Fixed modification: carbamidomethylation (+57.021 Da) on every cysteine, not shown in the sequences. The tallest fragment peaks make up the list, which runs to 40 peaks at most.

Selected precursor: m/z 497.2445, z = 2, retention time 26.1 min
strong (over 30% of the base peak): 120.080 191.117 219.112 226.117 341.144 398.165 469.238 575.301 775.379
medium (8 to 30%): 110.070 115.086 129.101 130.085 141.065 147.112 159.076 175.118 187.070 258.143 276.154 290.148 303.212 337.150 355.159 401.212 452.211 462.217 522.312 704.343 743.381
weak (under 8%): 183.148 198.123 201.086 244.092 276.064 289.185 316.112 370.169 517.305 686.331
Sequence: AFAEIGEEK (prob. 99%)
PTMs: none
Molecular formula: C44H68N10O16
Error: -7.1 ppm
Explained intensity: 58%
Bond coverage: 6 of 8
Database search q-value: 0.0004
From protein: Carbohydrate kinase, FGGY (Fjoh_2000, A5FID2)
Neutral mass: 992.474 Da
Residues the ladder does not order: A1-F2, G6-E7
Fragment assignments:
F immonium 120.080
y1-H2O 129.101
y1-NH3 130.085
y1 147.112
internal GE-CO 159.076
internal GE 187.070
a2 191.117
internal AE 201.086
b2 219.112
y2-H2O 258.143
y2 276.154
b3 290.148
internal GEE 316.112
y4 462.217
y5 575.301
y6-H2O 686.331
y6 704.343
y7 775.379

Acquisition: The sample material stems from Flavobacterium johnsoniae UW101. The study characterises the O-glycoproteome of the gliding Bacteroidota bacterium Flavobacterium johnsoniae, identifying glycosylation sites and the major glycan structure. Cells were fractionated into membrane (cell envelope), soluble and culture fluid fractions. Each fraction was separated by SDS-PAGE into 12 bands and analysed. The sample: strain: UW101; material: soluble fraction; extract: SDS-PAGE gel bands, trypsin digest. Enzymatic digestion was performed using trypsin. The mass spectrometer used for acquisition was Orbitrap Fusion Lumos.